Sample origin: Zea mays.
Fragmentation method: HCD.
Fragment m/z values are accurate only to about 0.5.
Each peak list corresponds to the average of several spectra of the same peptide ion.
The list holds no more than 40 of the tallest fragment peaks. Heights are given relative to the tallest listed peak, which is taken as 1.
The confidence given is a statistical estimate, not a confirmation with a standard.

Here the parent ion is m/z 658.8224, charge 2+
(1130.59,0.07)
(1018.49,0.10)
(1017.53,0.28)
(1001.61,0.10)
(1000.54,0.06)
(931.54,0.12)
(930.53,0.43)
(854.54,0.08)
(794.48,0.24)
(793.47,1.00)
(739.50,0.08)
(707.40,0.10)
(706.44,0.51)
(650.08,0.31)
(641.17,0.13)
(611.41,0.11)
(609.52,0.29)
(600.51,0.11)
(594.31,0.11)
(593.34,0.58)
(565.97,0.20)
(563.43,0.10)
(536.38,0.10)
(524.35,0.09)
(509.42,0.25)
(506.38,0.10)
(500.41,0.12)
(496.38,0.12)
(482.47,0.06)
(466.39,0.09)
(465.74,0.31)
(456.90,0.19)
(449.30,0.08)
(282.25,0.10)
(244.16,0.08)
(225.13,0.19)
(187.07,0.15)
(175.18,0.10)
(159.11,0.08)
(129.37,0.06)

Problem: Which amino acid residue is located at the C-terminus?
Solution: R = arginine.

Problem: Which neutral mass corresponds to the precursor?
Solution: It is 1315.630 Da, since (m/z − 1.00728) × 2 gives that value.

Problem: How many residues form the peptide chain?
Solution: 13 residues long.

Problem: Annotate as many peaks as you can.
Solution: 175.18 = y(1) +R, 449.30 = y(4) +GGC[+57.0215], 536.38 = y(5) +S, 593.34 = y(6) +G, 706.44 = y(7) +L, 793.47 = y(8) +S, 930.53 = y(9) +H, 465.74 = y(9)^2, 1017.53 = y(10) +S, 509.42 = y(10)^2, 1130.59 = y(11) +L, 565.97 = y(11)^2, 609.52 = y(12)^2 +S, 187.07 = b(2) +VS, 524.35 = b(5) +LSH, 611.41 = b(6) +S, 456.90 = y(9)-18^2, 1000.54 = y(10)-17, 500.41 = y(10)-18^2, 600.51 = y(12)-18^2, 282.25 = b(3)-18, 506.38 = b(5)-18, 159.11 = a(2), 496.38 = a(5), 650.08 = parent-18^2, 594.31 = y(6)+i, 707.40 = y(7)+i, 794.48 = y(8)+i, 931.54 = y(9)+i, 1018.49 = y(10)+i

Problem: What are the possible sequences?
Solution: VSLSHSLGSGGC[+57.0215]R
Probability correct: 99%